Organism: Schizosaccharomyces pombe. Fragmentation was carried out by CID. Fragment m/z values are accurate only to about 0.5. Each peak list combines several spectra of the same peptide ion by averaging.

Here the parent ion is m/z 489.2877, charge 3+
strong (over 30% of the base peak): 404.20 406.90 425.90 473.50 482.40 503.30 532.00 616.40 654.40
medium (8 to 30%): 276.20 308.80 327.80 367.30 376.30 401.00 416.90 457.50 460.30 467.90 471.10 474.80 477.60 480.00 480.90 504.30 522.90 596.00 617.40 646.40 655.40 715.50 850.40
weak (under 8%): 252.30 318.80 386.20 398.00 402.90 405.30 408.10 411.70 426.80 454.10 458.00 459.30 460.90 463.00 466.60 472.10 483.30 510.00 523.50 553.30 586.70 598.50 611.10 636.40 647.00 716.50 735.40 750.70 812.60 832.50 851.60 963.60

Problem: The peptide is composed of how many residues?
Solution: Its length is 13 residues.

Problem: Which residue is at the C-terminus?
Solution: Arginine, symbol R.

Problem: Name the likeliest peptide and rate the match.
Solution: GRLPETPVIVQTR
Match probability: 99%

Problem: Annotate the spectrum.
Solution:
| m/z | ion |
|---|---|
| 406.90 | y7++ |
| 425.90 | b8++ |
| 473.50 | b9-H2O++ |
| 654.40 | b6 |
| 503.30 | y4 |
| 616.40 | y5 |
| 532.00 | b10++ |
| 404.20 | y3 |
| 482.40 | b9++ |
| 416.90 | b8-H2O++ |
| 367.30 | b7-H2O++ |
| 596.00 | b11++ |
| 850.40 | b8 |
| 308.80 | y5++ |
| 655.40 | b6 13C |
| 522.90 | b10-H2O++ |
| 646.40 | b12++ |
| 715.50 | y6 |
| 617.40 | y5 13C |
| 327.80 | b6++ |
| 457.50 | y8++ |
| 276.20 | y2 |
| 376.30 | b7++ |
| 504.30 | y4 13C |
| 553.30 | b5 |
| 812.60 | y7 |
| 386.20 | y3-H2O |
| 832.50 | b8-H2O |
| 851.60 | b8 13C |
| 252.30 | y4++ |
| 405.30 | y3 13C |
| 963.60 | b9 |
| 636.40 | b6-H2O |
| 716.50 | y6 13C |

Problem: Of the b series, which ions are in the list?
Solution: b5, b6, b7, b8, b9, b10, b11 and b12.